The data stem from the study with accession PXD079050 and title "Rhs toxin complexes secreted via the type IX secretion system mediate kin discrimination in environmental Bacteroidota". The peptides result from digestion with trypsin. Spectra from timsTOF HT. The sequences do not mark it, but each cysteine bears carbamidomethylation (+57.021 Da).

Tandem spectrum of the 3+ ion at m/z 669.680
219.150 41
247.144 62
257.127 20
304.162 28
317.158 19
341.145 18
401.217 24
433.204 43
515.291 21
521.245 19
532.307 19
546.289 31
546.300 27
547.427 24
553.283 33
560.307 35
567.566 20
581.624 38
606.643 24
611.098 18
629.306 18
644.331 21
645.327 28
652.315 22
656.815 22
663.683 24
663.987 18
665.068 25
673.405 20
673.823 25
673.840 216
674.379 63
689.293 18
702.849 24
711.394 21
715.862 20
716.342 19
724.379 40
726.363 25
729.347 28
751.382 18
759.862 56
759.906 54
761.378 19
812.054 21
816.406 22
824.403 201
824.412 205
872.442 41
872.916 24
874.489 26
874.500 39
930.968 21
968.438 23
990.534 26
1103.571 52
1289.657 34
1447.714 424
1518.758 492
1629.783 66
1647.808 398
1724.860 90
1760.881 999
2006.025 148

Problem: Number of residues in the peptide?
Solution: Number of residues: 17.

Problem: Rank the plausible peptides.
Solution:
1. FVLEATGWNDSIKIEER (0.99)

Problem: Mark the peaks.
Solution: 304.162 = y(2)+ +ER; 433.204 = y(3)+ +E; 546.289 = y(4)+ +I; 674.379 = y(5)+ +K; 874.500 = y(7)+ +SI; 1103.571 = y(9)+ +ND; 1289.657 = y(10)+ +W; 645.327 = y(10)++; 673.840 = y(11)++ +G; 1447.714 = y(12)+ +T; 1518.758 = y(13)+ +A; 1647.808 = y(14)+ +E; 824.403 = y(14)++; 1760.881 = y(15)+ +L; 247.144 = b(2)+ +FV; 560.307 = b(5)+ +LEA; 1629.783 = y(14)-H2O+; 219.150 = a(2)+

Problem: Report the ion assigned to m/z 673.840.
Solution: m/z 673.840 corresponds to y(11)++, i.e. the last 11 residues (GWNDSIKIEER), charge 2+.

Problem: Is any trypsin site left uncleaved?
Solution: Missed cleavages: 1; C-terminal to K13.